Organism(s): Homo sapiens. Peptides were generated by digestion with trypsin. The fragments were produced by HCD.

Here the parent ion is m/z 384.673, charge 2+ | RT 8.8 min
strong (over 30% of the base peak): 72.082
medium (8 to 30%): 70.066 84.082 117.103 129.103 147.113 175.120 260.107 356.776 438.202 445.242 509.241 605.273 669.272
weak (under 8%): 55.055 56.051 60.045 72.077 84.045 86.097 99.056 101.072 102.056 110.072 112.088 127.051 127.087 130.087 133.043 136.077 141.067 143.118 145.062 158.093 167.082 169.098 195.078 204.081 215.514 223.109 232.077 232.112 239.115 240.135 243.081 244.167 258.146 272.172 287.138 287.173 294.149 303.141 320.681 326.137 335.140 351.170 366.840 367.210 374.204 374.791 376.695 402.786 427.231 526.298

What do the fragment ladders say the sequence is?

The precursor appears at m/z 384.673 with charge 2+; its neutral mass is 767.331 Da.

The y series goes from the C-terminus, and its starting value is water plus a proton (19.018):
y1 147.113: +128.095 = K
y2 294.149: +147.036 = M(+15.99)
y3 351.170: +57.021 = G
y4 438.202: +87.032 = S
y5 509.241: +71.039 = A
y6 669.272: +160.031 = C(+57.02)
Intact peptide (MH+) less the final y ion: 99.07 = V

The matching peptide is VC(cam)ASGM(ox)K; 767.331 Da is its calculated mass.

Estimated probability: 99%
Explained peaks: y1 = 147.113, y2 = 294.149, y3 = 351.170, y4 = 438.202, y5 = 509.241, y6 = 669.272, y6²⁺ = 335.140, b2 = 260.107, y1-H2O = 129.103, y1-NH3 = 130.087, y3-CH4SO = 287.173, y4-CH4SO = 374.204, y5-CH4SO = 445.242, y6-CH4SO = 605.273, y6-CH4SO²⁺ = 303.141, y6-H2O²⁺ = 326.137, a2 = 232.112, internal SG-H2O = 127.051, internal SG = 145.062, internal C(cam)A-CO = 204.081, internal C(cam)A = 232.077, imm. S = 60.045, imm. V = 72.082, imm. K-NH3 = 84.082, imm. C(cam) = 133.043